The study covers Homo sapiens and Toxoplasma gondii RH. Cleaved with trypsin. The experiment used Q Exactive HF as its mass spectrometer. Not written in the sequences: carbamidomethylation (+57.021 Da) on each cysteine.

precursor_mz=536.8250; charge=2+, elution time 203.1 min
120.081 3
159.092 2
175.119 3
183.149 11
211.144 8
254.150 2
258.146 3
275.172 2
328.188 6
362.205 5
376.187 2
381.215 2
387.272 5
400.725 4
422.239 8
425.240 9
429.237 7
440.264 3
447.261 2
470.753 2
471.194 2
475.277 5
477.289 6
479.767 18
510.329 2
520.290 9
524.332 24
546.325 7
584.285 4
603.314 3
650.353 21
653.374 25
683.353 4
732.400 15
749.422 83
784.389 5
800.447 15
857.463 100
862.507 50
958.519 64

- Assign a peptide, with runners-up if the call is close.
    IPIVDLFQK, 99%

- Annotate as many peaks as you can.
  y6 749.42, y7 862.51, y5 650.35, y6-17 732.40, a2 183.15, int PIVD 425.24, b2 211.14, y3 422.24, int IVD 328.19, imm. F 120.08, y2-17 258.15, y2 275.17, int DLF 376.19